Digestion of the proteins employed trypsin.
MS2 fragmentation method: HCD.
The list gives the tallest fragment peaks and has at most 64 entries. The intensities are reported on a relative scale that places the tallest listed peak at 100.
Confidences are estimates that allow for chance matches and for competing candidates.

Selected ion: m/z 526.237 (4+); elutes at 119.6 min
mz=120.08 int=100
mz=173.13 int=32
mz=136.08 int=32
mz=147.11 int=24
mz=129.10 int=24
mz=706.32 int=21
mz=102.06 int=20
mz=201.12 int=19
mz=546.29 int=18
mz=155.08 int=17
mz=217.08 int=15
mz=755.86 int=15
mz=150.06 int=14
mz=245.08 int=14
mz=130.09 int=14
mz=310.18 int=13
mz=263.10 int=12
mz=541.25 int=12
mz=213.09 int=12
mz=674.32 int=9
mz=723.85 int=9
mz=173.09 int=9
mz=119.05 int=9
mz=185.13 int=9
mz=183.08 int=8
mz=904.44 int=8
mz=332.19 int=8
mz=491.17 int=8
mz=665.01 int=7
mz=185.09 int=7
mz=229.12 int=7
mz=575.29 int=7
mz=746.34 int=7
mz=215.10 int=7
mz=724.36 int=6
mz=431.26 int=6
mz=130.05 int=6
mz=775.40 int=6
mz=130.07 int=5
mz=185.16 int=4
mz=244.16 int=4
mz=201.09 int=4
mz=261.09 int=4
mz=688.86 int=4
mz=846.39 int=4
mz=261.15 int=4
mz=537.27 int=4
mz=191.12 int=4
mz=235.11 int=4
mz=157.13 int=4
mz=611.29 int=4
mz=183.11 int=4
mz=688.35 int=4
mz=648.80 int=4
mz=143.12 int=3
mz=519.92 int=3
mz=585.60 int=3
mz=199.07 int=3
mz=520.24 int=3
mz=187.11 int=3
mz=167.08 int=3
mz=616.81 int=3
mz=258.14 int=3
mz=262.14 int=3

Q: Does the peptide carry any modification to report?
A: Yes, as follows: oxidation on M8.

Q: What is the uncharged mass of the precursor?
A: From (m/z − 1.00728) × 4 we get 2100.919 Da.

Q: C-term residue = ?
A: K, lysine.

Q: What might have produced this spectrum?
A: EAFDEVDM[Oxidation]AHRFAQEYK
Reliability: confident
Lower-ranked matches: none close

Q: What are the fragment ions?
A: 120.08 imm. F, 136.08 imm. Y, 147.11 y1, 129.10 y1-H2O, 706.32 y11++, 102.06 a1, 201.12 EV-CO internal, 217.08 DE-CO internal, 755.86 y12++, 245.08 DE internal, 130.09 y1-NH3, 310.18 y2, 263.10 FD internal, 674.32 y11-CH4SO++, 173.09 a2, 183.08 b2-H2O, 229.12 EV internal, 575.29 y9++, 215.10 VD internal, 201.09 b2, 235.11 FD-CO internal, 648.80 y10++, 585.60 y14+++, 187.11 VD-CO internal, 616.81 y10-CH4SO++

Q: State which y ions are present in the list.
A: y1, y2, y9, y10, y11, y12 and y14.

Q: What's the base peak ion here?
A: Ion: imm. F. m/z: 120.08. Corresponds to the immonium ion of phenylalanine.